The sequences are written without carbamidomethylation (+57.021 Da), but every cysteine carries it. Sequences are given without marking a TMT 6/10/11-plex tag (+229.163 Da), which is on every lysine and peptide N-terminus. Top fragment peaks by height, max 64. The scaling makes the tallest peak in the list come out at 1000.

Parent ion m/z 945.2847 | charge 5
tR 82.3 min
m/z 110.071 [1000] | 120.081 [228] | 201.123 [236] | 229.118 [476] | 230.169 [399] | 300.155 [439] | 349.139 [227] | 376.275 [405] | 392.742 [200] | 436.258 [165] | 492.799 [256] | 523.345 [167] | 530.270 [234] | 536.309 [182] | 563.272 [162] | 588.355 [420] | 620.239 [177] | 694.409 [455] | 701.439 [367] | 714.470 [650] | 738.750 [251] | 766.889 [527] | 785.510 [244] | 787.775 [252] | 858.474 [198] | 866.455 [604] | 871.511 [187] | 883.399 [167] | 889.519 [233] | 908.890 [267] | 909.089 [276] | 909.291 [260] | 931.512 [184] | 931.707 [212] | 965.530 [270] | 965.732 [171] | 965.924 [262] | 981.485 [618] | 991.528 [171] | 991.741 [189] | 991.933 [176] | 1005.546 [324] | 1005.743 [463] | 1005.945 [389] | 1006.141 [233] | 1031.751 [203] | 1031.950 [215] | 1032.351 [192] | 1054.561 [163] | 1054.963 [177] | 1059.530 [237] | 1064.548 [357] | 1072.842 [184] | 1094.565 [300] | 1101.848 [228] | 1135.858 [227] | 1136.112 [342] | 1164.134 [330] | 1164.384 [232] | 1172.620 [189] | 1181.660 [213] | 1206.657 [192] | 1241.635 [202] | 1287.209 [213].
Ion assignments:
110.071: Imm-H
120.081: Imm-F
230.169: tag ion
376.275: y(1)
523.345: y(2)
588.355: b(4)
620.239: PEMFD internal
694.409: y(4)
701.439: b(5)
738.750: b(17)+++
787.775: b(18)+++
866.455: y(6)
871.511: b(7)-H2O
889.519: b(7)
1064.548: b(25)+++
Match: GTTVITSLSSVLHDSKEFPNPEMFDPGHFLNGN[+0.9840]GNFK
Probability: 85%
Elemental formula: C204[13C]12H328N49[15N]3O64S
Theoretical neutral mass: 4721.4044 Da
Precursor error: -3.7 ppm
Matched intensity: 30%
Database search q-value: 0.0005
From protein: Cytochrome P450 2C29 (Cyp2c29, Q64458)
Protein positions: 384-420
Protein's organism: Mus musculus
Residues whose order the peaks leave open: G1-V4, T6-S7, L8-E17, P19-D25, P26-N31, G32-N33, G34-N35

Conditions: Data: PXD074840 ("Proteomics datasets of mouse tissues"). Material from Mus musculus was analysed. Recorded for this sample: strain: C57BL/6N; sex: male and female mixed in TMT set. Protein cleavage by trypsin. Measured on Orbitrap Exploris 240 (HCD).